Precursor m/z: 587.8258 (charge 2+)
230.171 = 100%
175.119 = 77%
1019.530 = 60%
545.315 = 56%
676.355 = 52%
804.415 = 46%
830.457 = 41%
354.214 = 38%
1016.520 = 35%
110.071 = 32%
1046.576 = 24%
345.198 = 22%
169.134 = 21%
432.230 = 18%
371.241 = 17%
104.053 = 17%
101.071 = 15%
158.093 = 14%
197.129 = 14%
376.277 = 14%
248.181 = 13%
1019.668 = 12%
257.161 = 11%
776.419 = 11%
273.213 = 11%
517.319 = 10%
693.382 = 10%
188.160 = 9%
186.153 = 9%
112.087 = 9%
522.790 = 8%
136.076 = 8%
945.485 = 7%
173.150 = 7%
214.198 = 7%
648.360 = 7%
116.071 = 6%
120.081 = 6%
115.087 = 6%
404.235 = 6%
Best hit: (+229.16)-DSLMQPVR
Est. probability: 0.99
Mods: a TMT 6/10/11-plex tag on the N-terminus; Chemical formula: C47[13C]4H88N13[15N]O15S; Calculated monoisotopic mass: 1173.6379 Da; Intensity explained: 68%; Cleavages seen: 6 of 7; Source protein: Vacuolar protein sorting-associated protein 4A (VPS4A, Q9UN37); Location: 340-347; Species: Homo sapiens; Order not fixed by the main ion series: P6-V7
Ions assigned:
* 175.119 = y1
* 371.241 = y3
* 830.457 = y7
* 345.198 = b1
* 432.230 = b2
* 545.315 = b3
* 676.355 = b4
* 804.415 = b5
* 158.093 = y1-NH3
* 257.161 = y2-NH3
* 354.214 = y3-NH3
* 404.235 = a2
* 517.319 = a3
* 648.360 = a4
* 776.419 = a5
* 169.134 = internal PV-CO
* 197.129 = internal PV
* 101.071 = immonium Q
* 104.053 = immonium M
* 112.087 = immonium R-NH3
* 230.171 = whole tag

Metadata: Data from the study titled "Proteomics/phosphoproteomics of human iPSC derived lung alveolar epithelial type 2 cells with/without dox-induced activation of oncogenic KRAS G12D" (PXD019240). Sample species: Homo sapiens. Experimental condition: strain: iPSC line with NKX2-1 GFP and SFTPC tdTomato reporters; material: iPSC-derived alveolar epithelial type 2 cells; genotype: doxycycline-inducible KRAS G12D in AAVS1; extract: whole proteome; tmt mix: doxycycline vs vehicle. Protease for the digest: trypsin. Tandem mass spectra were obtained on Q Exactive HF-X. Fragments with a clear isotope pattern were recalculated as singly charged ions.